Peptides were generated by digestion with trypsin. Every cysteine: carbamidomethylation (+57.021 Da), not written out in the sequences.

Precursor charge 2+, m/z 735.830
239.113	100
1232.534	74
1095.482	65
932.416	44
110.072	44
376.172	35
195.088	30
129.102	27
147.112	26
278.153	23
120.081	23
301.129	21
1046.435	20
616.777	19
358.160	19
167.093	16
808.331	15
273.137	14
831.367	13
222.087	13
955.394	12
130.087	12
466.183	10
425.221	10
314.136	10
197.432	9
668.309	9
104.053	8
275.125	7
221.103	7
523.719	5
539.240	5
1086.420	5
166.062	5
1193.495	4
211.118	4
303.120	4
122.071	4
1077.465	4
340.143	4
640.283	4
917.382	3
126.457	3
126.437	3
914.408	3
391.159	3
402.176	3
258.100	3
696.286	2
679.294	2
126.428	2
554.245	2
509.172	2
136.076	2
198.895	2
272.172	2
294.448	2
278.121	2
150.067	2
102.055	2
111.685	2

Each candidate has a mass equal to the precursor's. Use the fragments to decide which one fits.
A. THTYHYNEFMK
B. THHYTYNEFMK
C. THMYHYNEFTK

B, THHYTYNEFMK. How many b and y ions match? 14 for A, 18 for B and 4 for C.

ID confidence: 99%
Assignments: Imm-E at 102.055, Imm-M at 104.053, Imm-H at 110.072, Imm-F at 120.081, y1-H2O at 129.102, y1-NH3 at 130.087, Imm-Y at 136.076, y1 at 147.112, a2 at 211.118, b2-H2O at 221.103, b2 at 239.113, int HY-CO at 273.137, int HH at 275.125, y2 at 278.153, int HY at 301.129, b3-H2O at 358.160, b3 at 376.172, int NEF at 391.159, b6++ at 402.176, y3 at 425.221, b8++ at 523.719, b4 at 539.240, y9++ at 616.777, b5 at 640.283, y5 at 668.309, y6 at 831.367, y7-H2O at 914.408, b7 at 917.382, y7 at 932.416, b8 at 1046.435, y8-H2O at 1077.465, y8 at 1095.482, b9 at 1193.495, y9 at 1232.534